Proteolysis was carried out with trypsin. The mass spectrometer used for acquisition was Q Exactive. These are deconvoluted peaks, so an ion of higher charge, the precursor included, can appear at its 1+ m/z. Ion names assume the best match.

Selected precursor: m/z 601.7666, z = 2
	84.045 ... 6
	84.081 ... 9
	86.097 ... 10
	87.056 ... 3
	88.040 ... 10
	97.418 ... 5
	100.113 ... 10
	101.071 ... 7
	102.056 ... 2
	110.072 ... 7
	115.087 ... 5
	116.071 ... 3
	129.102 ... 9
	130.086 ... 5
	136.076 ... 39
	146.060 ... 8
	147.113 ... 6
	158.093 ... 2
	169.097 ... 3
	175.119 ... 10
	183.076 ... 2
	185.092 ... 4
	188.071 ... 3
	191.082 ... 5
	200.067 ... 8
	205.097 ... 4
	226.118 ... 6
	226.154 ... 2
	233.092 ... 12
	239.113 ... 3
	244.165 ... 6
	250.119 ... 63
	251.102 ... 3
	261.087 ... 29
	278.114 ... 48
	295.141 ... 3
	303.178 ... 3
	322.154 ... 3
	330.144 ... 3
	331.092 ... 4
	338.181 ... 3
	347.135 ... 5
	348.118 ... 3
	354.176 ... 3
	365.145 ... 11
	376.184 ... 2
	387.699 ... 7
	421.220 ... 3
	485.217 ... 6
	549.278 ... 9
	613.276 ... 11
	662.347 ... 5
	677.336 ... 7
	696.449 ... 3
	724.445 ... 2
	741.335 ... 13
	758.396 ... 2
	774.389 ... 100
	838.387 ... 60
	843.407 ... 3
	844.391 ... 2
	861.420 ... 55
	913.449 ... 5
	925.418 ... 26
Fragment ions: 84.045 is immonium Q-NH3 | 87.056 is a1 | 101.071 is immonium Q | 136.076 is immonium Y | 158.093 is y1-NH3 | 175.119 is y1 | 185.092 is SP internal | 226.118 is PQ internal | 233.092 is YS-H2O internal | 250.119 is a2 | 251.102 is YS internal | 261.087 is b2-NH3 | 278.114 is b2 | 322.154 is y2 | 347.135 is b3-H2O | 348.118 is b3-NH3 | 354.176 is PQQ internal | 365.145 is b3 | 421.220 is y3-CH4SO | 485.217 is y3 | 549.278 is y4-CH4SO | 613.276 is y4 | 677.336 is y5-CH4SO | 741.335 is y5 | 774.389 is y6-CH4SO | 838.387 is y6 | 861.420 is y7-CH4SO | 925.418 is y7
Interpretation: NYSPQQYM[Oxidation]R (0.99)
Formula: C51H75N15O17S
Monoisotopic mass: 1201.5186 Da
Backbone bonds with an ion: 7 of 8
Measured neutral mass: 1201.519 Da
Order not fixed by the main ion series: N1-Y2